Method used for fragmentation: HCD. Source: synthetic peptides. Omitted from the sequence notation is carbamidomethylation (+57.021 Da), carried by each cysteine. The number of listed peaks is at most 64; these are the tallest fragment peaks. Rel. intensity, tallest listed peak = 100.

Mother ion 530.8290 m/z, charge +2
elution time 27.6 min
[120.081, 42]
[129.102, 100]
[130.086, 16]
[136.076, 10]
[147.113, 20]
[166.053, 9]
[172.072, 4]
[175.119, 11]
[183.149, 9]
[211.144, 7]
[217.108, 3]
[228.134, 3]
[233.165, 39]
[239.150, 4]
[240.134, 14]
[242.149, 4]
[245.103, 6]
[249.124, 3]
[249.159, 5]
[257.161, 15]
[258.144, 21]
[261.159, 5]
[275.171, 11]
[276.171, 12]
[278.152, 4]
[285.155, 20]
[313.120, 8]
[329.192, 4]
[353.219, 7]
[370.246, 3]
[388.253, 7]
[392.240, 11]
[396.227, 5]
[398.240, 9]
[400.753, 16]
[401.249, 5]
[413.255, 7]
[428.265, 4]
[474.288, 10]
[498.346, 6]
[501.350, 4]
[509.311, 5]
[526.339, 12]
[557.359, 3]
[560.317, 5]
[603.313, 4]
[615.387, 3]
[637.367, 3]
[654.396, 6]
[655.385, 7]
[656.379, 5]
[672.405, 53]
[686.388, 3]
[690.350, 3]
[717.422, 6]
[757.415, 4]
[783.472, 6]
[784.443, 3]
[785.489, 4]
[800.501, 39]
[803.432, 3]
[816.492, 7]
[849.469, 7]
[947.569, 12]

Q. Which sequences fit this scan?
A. IFKGNLLQK (confidence 99%)

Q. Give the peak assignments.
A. {"y1": 147.113, "y2": 275.171, "y3": 388.253, "y5": 615.387, "y6": 672.405, "y7": 800.501, "y7^2+": 400.753, "y8": 947.569, "y8^2+": 474.288, "b2": 261.159, "b5": 560.317, "y1-18": 129.102, "y1-17": 130.086, "y2-18": 257.161, "y2-17": 258.144, "y3-18": 370.246, "y7-17": 783.472, "y7-17^2+": 392.240, "b4-18": 428.265, "b6-18": 655.385, "b6-17": 656.379, "a2": 233.165, "int GN": 172.072, "int NL": 228.134, "int LQ": 242.149, "int FK": 276.171, "int GNL": 285.155, "int GNLL": 398.240, "Imm-F": 120.081}

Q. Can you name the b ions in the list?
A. b2 and b5.

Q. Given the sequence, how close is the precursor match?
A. Calculation gives m/z 530.8293, hence an error of -0.6 ppm.